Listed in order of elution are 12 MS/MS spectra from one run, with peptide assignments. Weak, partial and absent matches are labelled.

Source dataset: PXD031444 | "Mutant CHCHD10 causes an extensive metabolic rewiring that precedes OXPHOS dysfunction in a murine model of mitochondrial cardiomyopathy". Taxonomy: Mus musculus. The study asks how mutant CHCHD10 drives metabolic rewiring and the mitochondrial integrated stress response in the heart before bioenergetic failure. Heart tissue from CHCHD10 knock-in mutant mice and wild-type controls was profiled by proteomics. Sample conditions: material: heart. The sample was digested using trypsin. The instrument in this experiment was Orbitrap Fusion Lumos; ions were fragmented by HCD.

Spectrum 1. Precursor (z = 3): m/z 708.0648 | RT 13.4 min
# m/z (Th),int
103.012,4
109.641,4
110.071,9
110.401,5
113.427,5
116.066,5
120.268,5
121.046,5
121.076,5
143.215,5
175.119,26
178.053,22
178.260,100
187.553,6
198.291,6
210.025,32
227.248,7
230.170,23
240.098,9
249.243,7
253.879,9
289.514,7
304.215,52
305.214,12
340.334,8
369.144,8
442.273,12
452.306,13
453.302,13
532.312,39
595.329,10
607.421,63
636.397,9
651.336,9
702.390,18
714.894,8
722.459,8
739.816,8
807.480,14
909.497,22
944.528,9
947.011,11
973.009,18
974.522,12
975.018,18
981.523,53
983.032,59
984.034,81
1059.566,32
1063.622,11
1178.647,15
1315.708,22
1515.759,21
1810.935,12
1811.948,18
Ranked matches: {"(+304.21)-HH(+15.99)VLHDQNVDK(+304.21)R": 0.75}
Ions assigned:
immonium H: 110.071
y1+: 175.119
y2++: 304.215
intact tag: 305.214
b1+: 442.273
y6++: 532.312
b2+: 595.329
y2+: 607.421
b8++: 651.336
precursor-NH3+++: 702.390
y9++: 714.894
b4+: 807.480
b5+: 944.528
b6+: 1059.566
y6+: 1063.622
y7+: 1178.647
y8+: 1315.708
b10+: 1515.759

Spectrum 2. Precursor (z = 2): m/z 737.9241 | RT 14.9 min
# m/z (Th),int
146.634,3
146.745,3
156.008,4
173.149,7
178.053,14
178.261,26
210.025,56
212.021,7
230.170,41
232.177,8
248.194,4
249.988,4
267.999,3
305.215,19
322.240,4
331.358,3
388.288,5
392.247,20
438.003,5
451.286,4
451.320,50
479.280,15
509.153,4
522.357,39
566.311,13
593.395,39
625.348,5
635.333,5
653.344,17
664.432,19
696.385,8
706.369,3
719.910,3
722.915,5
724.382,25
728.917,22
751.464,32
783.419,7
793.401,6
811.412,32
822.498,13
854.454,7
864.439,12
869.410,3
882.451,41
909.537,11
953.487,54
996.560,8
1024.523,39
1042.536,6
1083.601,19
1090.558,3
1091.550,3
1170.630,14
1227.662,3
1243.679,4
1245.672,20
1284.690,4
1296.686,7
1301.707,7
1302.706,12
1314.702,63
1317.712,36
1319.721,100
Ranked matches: {"(+304.21)-SSSSASAAAK(+304.21)": 0.99}
Precursor error: +3.5 ppm
Intensity explained: 54%
Backbone bonds with an ion: 9 of 9
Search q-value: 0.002
Peptide ends: one end was not made by the enzyme
Ions assigned:
intact tag: 305.215
b1+: 392.247
a2+: 451.286
y1+: 451.320
b2+: 479.280
y2+: 522.357
b3+: 566.311
y3+: 593.395
a4+: 625.348
b4-H2O+: 635.333
b4+: 653.344
y4+: 664.432
a5+: 696.385
b5-H2O+: 706.369
b5+: 724.382
precursor-H2O++: 728.917
y5+: 751.464
a6+: 783.419
b6-H2O+: 793.401
b6+: 811.412
y6+: 822.498
a7+: 854.454
b7-H2O+: 864.439
b7+: 882.451
y7+: 909.537
b8+: 953.487
y8+: 996.560
b9+: 1024.523
y9+: 1083.601

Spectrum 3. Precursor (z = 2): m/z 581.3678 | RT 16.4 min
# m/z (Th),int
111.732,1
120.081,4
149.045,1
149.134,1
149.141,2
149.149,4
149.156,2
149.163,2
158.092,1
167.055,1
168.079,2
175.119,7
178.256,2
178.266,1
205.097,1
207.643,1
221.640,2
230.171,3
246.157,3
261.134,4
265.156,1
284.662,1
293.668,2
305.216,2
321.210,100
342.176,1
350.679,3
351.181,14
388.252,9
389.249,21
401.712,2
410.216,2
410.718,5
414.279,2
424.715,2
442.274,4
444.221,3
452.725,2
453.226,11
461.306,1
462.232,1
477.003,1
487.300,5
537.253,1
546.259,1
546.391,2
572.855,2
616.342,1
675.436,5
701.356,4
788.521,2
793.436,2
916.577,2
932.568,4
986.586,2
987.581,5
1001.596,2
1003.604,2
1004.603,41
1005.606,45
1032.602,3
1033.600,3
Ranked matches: {"IK(+304.21)ELQAR": 0.30, "LK(+304.21)ELQAR": 0.30}
Leucine and isoleucine cannot be told apart here.
Ions assigned (first sequence):
y1-NH3+: 158.092
y1+: 175.119
y2+: 246.157
intact tag: 305.216
y4+: 487.300
b2+: 546.391
precursor-NH3++: 572.855
y5+: 616.342
b3+: 675.436
b4+: 788.521
b5+: 916.577

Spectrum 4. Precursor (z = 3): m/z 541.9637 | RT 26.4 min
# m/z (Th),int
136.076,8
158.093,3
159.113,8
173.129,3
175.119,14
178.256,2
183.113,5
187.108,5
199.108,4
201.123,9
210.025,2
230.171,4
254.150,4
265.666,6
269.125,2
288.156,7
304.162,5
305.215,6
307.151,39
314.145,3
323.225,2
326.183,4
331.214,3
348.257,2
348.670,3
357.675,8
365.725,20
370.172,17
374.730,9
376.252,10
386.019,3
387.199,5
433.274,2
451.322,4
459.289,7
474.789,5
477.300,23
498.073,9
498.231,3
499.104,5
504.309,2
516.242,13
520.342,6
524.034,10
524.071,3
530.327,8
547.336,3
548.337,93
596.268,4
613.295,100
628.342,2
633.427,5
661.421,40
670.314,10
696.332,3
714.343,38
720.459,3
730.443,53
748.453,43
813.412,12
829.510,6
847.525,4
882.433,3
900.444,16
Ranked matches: no reliable match

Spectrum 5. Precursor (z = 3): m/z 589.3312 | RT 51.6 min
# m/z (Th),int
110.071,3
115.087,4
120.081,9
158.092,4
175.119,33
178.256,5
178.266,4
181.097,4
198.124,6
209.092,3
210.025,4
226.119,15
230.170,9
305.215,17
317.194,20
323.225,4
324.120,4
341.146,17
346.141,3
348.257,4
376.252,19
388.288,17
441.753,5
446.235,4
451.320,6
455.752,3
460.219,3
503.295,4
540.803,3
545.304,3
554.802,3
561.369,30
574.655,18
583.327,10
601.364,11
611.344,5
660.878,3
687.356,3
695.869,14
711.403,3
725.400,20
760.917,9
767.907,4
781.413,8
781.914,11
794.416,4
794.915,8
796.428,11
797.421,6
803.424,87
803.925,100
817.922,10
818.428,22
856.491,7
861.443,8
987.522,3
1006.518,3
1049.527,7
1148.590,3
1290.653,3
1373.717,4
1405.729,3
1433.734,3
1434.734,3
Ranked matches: unidentified

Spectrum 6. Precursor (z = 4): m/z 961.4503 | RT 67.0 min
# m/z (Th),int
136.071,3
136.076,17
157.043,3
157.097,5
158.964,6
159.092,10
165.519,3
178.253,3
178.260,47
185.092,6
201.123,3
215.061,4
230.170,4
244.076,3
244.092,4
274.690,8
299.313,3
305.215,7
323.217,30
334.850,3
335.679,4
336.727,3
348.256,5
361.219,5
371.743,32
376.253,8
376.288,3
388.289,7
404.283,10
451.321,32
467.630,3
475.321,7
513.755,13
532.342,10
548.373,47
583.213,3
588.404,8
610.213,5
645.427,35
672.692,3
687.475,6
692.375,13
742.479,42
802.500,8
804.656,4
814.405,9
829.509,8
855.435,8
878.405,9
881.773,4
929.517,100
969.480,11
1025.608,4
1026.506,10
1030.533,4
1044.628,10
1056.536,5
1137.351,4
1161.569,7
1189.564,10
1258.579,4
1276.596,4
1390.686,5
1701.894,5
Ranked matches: {"(+304.21)-VQC(+57.02)YNGYSLQN(+0.98)GQDTMTC(+57.02)TENGWSPPPK(+304.21) selected as M+1": 0.45, "(+304.21)-VQC(+57.02)YNGYSLQNGQDTMTC(+57.02)TEN(+0.98)GWSPPPK(+304.21) selected as M+1": 0.40}
Ions assigned (first sequence):
immonium Y: 136.076
int SP-CO: 157.097
immonium W: 159.092
int SP: 185.092
int SL: 201.123
int QN(+0.98): 244.092
y2++: 274.690
intact tag: 305.215
y3++: 323.217
y4++: 371.743
a1+: 376.288
b1+: 404.283
y1+: 451.321
b2+: 532.342
y2+: 548.373
y3+: 645.427
b3+: 692.375
y4+: 742.479
y5+: 829.509
b4+: 855.435
b5+: 969.480
b6+: 1026.506
a7+: 1161.569
b7+: 1189.564
b8-H2O+: 1258.579
b8+: 1276.596

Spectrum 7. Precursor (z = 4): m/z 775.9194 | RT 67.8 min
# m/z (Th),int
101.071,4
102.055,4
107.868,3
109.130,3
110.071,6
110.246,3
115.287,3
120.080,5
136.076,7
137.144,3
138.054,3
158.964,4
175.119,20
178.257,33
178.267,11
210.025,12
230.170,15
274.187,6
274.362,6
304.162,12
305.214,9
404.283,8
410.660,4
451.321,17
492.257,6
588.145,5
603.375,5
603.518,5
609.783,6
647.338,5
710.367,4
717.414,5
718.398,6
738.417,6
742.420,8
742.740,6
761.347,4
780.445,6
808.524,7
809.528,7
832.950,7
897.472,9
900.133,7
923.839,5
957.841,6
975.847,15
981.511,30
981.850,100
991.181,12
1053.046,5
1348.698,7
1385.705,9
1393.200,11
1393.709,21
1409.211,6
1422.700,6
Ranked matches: {"(+304.21)-VQAINVSSRFEEEIK(+304.21)AEQEER selected as M+1": 0.75}
Ions assigned:
immonium Q: 101.071
immonium E: 102.055
immonium F: 120.080
y1+: 175.119
y2+: 304.162
intact tag: 305.214
b1+: 404.283
b3+: 603.375
y6+: 761.347
b15+++: 780.445
b12++: 832.950
b13++: 897.472
b20+++: 975.847
y20++: 1348.698

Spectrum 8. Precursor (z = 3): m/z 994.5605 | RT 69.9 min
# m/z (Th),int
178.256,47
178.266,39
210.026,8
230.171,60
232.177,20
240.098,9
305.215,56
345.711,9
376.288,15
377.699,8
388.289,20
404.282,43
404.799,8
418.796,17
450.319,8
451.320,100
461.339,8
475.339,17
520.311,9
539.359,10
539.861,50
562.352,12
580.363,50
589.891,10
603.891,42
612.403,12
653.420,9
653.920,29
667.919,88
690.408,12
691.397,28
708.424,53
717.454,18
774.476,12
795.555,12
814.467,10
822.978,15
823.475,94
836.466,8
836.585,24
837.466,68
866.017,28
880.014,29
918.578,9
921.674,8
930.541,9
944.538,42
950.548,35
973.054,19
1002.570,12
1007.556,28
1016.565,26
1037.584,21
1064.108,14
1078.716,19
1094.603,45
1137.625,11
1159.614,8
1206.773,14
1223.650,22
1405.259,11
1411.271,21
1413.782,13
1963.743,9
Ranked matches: {"(+304.21)-VK(+304.21)LEQQVD(-18.01)DLEGSLEQEK(+304.21)": 0.45, "(+304.21)-VK(+304.21)LEQQVDD(-18.01)LEGSLEQEK(+304.21)": 0.45}
The doubt is over which residue is modified.
Ions assigned (first sequence):
intact tag: 305.215
y3-H2O++: 345.711
a1+: 376.288
b1+: 404.282
b2++: 418.796
y1+: 451.320
b3++: 475.339
b4++: 539.861
y2-H2O+: 562.352
y2+: 580.363
b5++: 603.891
b6++: 667.919
y3-H2O+: 690.408
y3-NH3+: 691.397
y3+: 708.424
b7++: 717.454
b9-H2O++: 814.467
b9++: 823.475
b2+: 836.585
y4+: 837.466
b10++: 880.014
a3+: 921.674
b11++: 944.538
y5+: 950.548
b12++: 973.054
b13-H2O++: 1007.556
b13++: 1016.565
y6+: 1037.584
b14-H2O++: 1064.108
b4+: 1078.716
y7+: 1094.603
b15++: 1137.625
b5+: 1206.773
y8+: 1223.650

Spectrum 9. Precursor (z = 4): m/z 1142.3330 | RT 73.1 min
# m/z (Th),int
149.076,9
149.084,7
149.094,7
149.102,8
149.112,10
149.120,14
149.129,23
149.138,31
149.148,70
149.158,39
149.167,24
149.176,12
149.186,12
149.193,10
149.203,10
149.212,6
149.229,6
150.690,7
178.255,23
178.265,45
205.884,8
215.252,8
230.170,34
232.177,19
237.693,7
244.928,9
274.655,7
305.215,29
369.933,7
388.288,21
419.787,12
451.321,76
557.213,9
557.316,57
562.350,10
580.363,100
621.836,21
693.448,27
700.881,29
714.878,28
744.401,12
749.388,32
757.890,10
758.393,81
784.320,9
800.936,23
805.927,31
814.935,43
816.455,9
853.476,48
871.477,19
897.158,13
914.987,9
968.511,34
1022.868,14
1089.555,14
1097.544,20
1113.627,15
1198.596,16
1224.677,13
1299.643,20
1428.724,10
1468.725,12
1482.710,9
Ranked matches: {"(+304.21)-TK(+304.21)C(+57.02)DEWSIISEGK(+304.21)IEC(+57.02)ESAETTEDC(+57.02)IEK(+304.21) selected as M+2": 0.99}
Intensity explained: 55%
Backbone bonds with an ion: 18 of 27
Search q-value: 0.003
Ions assigned:
intact tag: 305.215
b2++: 419.787
y1+: 451.321
b4++: 557.316
y2-H2O+: 562.350
y2+: 580.363
b5++: 621.836
y3+: 693.448
b6++: 714.878
b7-H2O++: 749.388
b7++: 758.393
b8-H2O++: 805.927
b8++: 814.935
b13+++: 816.455
y4+: 853.476
b9++: 871.477
b15+++: 897.158
b10++: 914.987
y5+: 968.511
y6+: 1097.544
b4+: 1113.627
y7+: 1198.596
y8+: 1299.643
y20++: 1468.725
y10-NH3+: 1482.710

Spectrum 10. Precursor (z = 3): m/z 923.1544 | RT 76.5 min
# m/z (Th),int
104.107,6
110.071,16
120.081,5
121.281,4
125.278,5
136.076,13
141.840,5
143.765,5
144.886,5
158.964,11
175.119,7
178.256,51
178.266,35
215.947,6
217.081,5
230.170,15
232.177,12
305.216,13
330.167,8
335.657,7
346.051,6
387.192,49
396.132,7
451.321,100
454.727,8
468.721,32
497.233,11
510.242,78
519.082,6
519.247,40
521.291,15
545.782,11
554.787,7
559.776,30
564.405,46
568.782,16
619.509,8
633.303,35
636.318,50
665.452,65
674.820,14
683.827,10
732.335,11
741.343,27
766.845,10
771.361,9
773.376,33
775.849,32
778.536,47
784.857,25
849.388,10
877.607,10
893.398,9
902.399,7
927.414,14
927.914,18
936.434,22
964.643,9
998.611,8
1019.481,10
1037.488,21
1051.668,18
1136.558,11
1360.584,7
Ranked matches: {"(+304.21)-TDDHYTVETDSFSSVLTIK(+304.21) selected as M+1": 0.99}
Intensity explained: 74%
Backbone bonds with an ion: 17 of 18
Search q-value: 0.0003
Ions assigned:
immonium H: 110.071
immonium F: 120.081
immonium Y: 136.076
int TD: 217.081
intact tag: 305.216
int TVE: 330.167
b4++: 387.192
y1+: 451.321
b5++: 468.721
b6-H2O++: 510.242
b6++: 519.247
b2+: 521.291
b7-H2O++: 559.776
y2+: 564.405
b7++: 568.782
b8++: 633.303
b3+: 636.318
y3+: 665.452
b9-H2O++: 674.820
b9++: 683.827
b10-H2O++: 732.335
b10++: 741.343
b4+: 773.376
b11-H2O++: 775.849
y4+: 778.536
b11++: 784.857
b12-H2O++: 849.388
y5+: 877.607
b5+: 936.434
y6+: 964.643
b6-H2O+: 1019.481
b6+: 1037.488
y7+: 1051.668
b7+: 1136.558

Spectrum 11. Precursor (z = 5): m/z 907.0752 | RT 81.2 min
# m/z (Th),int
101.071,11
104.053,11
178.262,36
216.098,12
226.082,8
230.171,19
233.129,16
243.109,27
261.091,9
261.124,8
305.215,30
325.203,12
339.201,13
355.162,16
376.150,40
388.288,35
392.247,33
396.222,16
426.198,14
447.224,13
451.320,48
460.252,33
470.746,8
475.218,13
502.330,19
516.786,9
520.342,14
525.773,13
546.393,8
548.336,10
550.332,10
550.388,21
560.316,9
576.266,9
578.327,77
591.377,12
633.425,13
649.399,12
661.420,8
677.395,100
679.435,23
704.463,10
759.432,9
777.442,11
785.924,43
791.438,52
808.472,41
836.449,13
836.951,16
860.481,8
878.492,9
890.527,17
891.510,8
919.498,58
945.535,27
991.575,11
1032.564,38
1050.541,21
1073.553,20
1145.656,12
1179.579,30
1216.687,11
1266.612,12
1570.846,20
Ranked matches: {"(+304.21)-SWVNQMESQTGEASK(+304.21)LPYDVTPEQALSHEEVK(+304.21) selected as M+1": 0.98}
Intensity explained: 79%
Backbone bonds with an ion: 19 of 31
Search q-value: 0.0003
Ions assigned:
immonium Q: 101.071
immonium M: 104.053
int SQ: 216.098
int PY-CO: 233.129
int NQ: 243.109
int ME: 261.091
int PY: 261.124
intact tag: 305.215
int PEQ: 355.162
int PYD: 376.150
b1+: 392.247
int PEQA: 426.198
y1+: 451.320
int PYDV: 475.218
int SK(+304.21)-H2O: 502.330
y6++: 516.786
int SK(+304.21): 520.342
int K(+304.21)L: 546.393
a2+: 550.332
y2+: 550.388
b2-H2O+: 560.316
int PYDVT: 576.266
b2+: 578.327
int ASK(+304.21): 591.377
int SK(+304.21)L: 633.425
a3+: 649.399
y3-H2O+: 661.420
b3+: 677.395
y3+: 679.435
int ASK(+304.21)L: 704.463
y11++: 785.924
b4+: 791.438
y4+: 808.472
y12++: 836.449
y12++ isotope: 836.951
b5+: 919.498
y5+: 945.535
y6+: 1032.564
b6+: 1050.541
y16++: 1073.553
y7+: 1145.656
b7+: 1179.579
y8+: 1216.687
b8+: 1266.612
y11+: 1570.846

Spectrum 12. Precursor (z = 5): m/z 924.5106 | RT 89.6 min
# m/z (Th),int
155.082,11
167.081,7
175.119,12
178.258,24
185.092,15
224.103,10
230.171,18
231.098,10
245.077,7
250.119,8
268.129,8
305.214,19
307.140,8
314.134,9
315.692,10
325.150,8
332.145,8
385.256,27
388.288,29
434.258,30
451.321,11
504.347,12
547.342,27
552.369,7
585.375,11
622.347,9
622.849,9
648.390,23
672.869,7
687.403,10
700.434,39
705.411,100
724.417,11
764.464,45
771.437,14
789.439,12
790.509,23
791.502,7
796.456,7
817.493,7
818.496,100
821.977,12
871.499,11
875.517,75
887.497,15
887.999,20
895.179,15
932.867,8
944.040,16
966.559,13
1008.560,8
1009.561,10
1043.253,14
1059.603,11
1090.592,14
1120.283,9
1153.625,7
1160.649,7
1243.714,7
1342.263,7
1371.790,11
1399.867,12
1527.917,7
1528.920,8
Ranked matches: {"(+304.21)-EITGIGPSTTTETETIAK(+304.21)YEIMDGAPVK(+304.21)GESIPIR selected as M+1": 0.99}
Intensity explained: 67%
Backbone bonds with an ion: 18 of 34
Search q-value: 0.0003
Ions assigned:
int GP: 155.082
int PS-H2O: 167.081
y1+: 175.119
int PS: 185.092
int TE: 231.098
intact tag: 305.214
int TTE-H2O: 314.134
int TTE: 332.145
y3+: 385.256
b1+: 434.258
int AK(+304.21): 504.347
b2+: 547.342
y5+: 585.375
b3+: 648.390
b4-H2O+: 687.403
y10++: 700.434
b4+: 705.411
y12++: 764.464
y7+: 771.437
int AK(+304.21)YE: 796.456
b5+: 818.496
y13++: 821.977
b6+: 875.517
y14++: 887.497
y14++ isotope: 887.999
y15++: 944.040
y16++: 1008.560
b8+: 1059.603
b9+: 1160.649
y10+: 1399.867
y12+: 1527.917
y12+ isotope: 1528.920